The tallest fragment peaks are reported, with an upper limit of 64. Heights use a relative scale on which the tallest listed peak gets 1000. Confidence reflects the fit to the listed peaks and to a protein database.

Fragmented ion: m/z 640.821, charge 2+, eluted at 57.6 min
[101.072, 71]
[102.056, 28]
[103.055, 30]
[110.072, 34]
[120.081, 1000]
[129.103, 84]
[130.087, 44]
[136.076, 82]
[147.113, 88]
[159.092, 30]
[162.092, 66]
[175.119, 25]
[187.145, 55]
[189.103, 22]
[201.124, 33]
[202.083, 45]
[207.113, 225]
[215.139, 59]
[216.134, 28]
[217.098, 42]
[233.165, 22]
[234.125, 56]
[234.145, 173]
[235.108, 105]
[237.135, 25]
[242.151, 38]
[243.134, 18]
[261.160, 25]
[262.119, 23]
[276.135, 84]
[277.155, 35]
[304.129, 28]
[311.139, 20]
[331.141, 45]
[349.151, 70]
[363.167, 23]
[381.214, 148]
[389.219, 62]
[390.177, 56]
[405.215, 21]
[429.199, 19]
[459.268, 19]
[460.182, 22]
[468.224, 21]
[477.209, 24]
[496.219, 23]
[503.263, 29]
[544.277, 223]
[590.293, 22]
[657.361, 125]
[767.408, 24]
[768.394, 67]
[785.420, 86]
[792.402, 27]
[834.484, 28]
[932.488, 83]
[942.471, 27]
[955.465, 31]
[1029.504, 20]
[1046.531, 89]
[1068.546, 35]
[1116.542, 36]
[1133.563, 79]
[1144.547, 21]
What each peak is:
y1 147.113
y2 234.145
y3 381.214
y4 544.277
y5 657.361
y6 785.420
y7 932.488
y8 1046.531
y9 1133.563
b2 235.108
b3 349.151
b4 496.219
y1-H2O 129.103
y1-NH3 130.087
y2-H2O 216.134
y6-H2O 767.408
y6-NH3 768.394
y8-NH3 1029.504
y9-NH3 1116.542
b2-H2O 217.098
b3-H2O 331.141
a2 207.113
a4 468.224
internal SN 202.083
internal NF-CO 234.125
internal QI 242.151
internal NF 262.119
internal FQ 276.135
internal IY 277.155
internal YF 311.139
internal FQI 389.219
internal NFQ 390.177
internal QIY 405.215
internal SNFQ 477.209
internal NFQI 503.263
immonium Q 101.072
immonium F 120.081
immonium Y 136.076
Proposed peptide: FSNFQIYFSK (0.99)
Mods: none | Formula: C63H85N13O16 | Monoisotopic mass: 1279.6237 Da | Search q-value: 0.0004 | Observed mass: 1279.627 Da | Residues the ladder does not order: none

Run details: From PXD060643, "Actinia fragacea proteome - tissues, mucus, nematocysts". Sample organism: Actinia fragacea. Recorded for this sample: extract: SDT buffer protein extract, trypsin digest. Enzyme: trypsin. Acquisition: HCD on Q Exactive HF.